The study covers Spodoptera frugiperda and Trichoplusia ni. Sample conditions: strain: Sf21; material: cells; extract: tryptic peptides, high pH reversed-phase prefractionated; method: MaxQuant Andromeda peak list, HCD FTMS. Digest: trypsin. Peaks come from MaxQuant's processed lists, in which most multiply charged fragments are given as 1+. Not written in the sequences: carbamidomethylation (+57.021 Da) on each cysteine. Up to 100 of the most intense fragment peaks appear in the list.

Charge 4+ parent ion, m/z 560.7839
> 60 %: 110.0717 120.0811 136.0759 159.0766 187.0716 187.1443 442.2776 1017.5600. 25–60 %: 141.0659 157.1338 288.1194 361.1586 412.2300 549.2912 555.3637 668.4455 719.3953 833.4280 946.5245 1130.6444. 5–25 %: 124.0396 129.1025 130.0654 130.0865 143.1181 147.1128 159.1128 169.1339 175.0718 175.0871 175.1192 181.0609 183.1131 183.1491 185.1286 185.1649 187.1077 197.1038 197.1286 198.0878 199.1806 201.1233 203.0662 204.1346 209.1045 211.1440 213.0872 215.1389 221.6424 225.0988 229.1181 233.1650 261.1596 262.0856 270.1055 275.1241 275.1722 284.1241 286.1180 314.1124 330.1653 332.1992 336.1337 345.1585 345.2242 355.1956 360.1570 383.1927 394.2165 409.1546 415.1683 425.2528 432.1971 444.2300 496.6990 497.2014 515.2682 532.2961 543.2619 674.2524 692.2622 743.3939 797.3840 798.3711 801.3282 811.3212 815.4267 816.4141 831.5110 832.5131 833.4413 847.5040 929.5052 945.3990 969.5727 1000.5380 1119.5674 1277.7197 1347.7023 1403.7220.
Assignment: GETLDSVNM[Oxidation]FIALNGIHHAGK
Est. probability: 0.99
Explained intensity: 41%
Bonds covered: 13 of 20
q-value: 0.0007
Observed mass: 2239.106 Da
Interpreted peaks: 110.0717 = imm. H; 120.0811 = imm. F; 129.1025 = y1-H2O; 130.0865 = y1-NH3; 147.1128 = y1; 159.0766 = a2; 187.0716 = b2; 187.1077 = y2-NH3; 204.1346 = y2; 270.1055 = b3-H2O; 275.1722 = y3; 288.1194 = b3; 330.1653 = int TLD; 332.1992 = int FIA; 383.1927 = b4-H2O; 409.1546 = int NM[Oxidation]F; 412.2300 = y4; 549.2912 = y5; 719.3953 = y7; 798.3711 = b8-H2O; 816.4141 = y8-NH3; 833.4413 = y8; 929.5052 = y9-NH3; 945.3990 = b9-H2O; 946.5245 = y9; 1000.5380 = y10-NH3; 1017.5600 = y10; 1130.6444 = y11; 1277.7197 = y12